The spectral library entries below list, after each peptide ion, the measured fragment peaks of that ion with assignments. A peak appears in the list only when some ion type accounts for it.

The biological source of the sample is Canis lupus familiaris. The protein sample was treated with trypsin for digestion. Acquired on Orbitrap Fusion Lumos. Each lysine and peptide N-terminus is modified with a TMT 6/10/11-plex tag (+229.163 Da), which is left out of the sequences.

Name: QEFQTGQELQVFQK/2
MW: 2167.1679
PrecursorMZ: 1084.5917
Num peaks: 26
186.087 7 GQ internal
230.170 100 cleaved tag
330.234 25 a1
358.229 46 b1
376.276 46 y1
459.276 19 a2
487.271 54 b2
487.309 11 y2-NH3
504.334 31 y2
634.339 24 b3
651.403 42 y3
734.404 17 a4
750.473 23 y4
762.398 51 b4
863.449 15 b5
878.533 20 y5
920.471 15 b6
991.611 14 y6
1020.534 10 a7
1048.531 22 b7
1076.090 9 precursor-NH3(2+)
1076.586 19 precursor-NH3(2+) iso1
1120.659 11 y7
1177.573 30 b8
1290.656 14 b9
1401.693 10 b10-NH3
Certainty: 0.99

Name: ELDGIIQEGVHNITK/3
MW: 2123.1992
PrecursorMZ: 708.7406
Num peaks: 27
110.071 41 Imm-H
230.170 40 cleaved tag
252.109 20 HN internal
258.108 9 QE internal
315.130 13 QEG internal
331.218 10 a1
359.212 14 b1
376.276 26 y1
408.197 8 GVHN internal
412.746 7 y5-NH3(2+)
477.324 64 y2
587.324 33 b3
590.407 47 y3
644.345 42 b4
701.883 8 b11-H2O(2+)
704.452 76 y4
729.435 27 a5
757.430 100 b5
841.511 56 y5
870.516 47 b6
997.596 8 y7
1126.642 10 y8
1127.620 11 b8
1184.636 37 b9
1255.708 11 a10
1283.703 27 b10
1534.811 16 b12
Certainty: 0.99

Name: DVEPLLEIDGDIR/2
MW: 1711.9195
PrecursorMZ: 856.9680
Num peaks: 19
175.119 16 y1
230.170 28 cleaved tag
288.203 100 y2
345.197 40 b1
416.270 9 a2
444.265 16 b2
453.272 8 EPLL internal
460.252 21 y4
545.316 8 a3
573.308 42 b3
688.362 9 y6
783.446 29 b5
896.535 14 b6
1025.572 22 b7
1140.627 21 y10
1253.689 9 b9
1269.671 7 y11
1368.736 9 y12
1425.740 9 b11
Certainty: 0.99

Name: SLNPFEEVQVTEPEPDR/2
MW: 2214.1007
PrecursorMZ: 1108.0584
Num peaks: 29
175.119 48 y1
213.087 8 PD internal
227.101 6 EP internal
230.170 68 cleaved tag
289.207 21 a1
317.202 73 b1
370.172 24 y3-NH3
387.199 52 y3
402.291 22 a2
430.286 42 b2
503.214 14 PFEE internal
516.334 25 a3
544.330 100 b3
596.264 11 y5-NH3
602.279 8 PFEEV internal
613.294 70 y5
641.383 13 b4
742.332 10 y6
788.451 9 b5
843.380 13 y7
917.493 13 b6
1046.539 21 b7
1145.604 12 b8
1169.584 15 y10
1273.662 15 b9
1280.609 9 y11-H2O
1298.617 10 y11
1427.663 10 y12
1671.789 28 y14
Certainty: 0.99